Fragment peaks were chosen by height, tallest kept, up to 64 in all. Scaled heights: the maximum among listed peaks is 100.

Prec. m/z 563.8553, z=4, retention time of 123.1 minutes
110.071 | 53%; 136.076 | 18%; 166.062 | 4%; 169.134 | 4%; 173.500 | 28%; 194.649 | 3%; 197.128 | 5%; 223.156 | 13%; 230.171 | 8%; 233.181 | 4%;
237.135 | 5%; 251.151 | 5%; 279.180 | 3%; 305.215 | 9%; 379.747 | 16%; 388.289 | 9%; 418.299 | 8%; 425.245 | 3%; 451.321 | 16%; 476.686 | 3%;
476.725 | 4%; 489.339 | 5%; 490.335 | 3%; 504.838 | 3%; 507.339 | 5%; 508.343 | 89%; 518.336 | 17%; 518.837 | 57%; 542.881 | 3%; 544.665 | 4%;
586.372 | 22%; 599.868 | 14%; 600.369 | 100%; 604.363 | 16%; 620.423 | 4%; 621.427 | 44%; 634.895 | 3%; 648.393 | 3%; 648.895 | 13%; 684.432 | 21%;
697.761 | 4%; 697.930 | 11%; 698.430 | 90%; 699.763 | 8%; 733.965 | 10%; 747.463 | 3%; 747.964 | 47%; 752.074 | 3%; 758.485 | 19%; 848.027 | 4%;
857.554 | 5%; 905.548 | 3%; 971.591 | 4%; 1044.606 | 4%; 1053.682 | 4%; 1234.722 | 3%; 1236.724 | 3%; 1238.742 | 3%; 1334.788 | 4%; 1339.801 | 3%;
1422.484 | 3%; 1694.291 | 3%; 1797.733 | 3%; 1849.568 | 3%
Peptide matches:
1. (+304.21)-LADK(+304.21)YPVVHIGK(+304.21) (99%)
PTMs: a TMTpro tag on the N-terminus, a TMTpro tag on K4 and a TMTpro tag on K12
Chemical formula: C87[13C]21H177N19[15N]6O25
Calculated monoisotopic mass: 2251.3874 Da
Explained intensity: 73%
Bond coverage: 11 of 11
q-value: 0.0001
Peak annotations:
110.071  imm(H)
136.076  imm(Y)
169.134  int(PV-CO)
197.128  int(PV)
223.156  int(HI-CO)
237.135  int(VH)
251.151  int(HI)
305.215  whole tag
379.747  y4²⁺
418.299  b1
451.321  y1
489.339  b2
490.335  y2-H2O
508.343  y2
518.837  b4²⁺
544.665  b9³⁺
600.369  b5²⁺
604.363  b3
621.427  y3
648.895  b6²⁺
698.430  b7²⁺
747.964  b8²⁺
758.485  y4
857.554  y5
1053.682  y7

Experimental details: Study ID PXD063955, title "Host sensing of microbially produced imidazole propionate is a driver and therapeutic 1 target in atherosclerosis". The specimen is from Mus musculus. Digestion of the proteins employed trypsin. Setup: Orbitrap Fusion, HCD.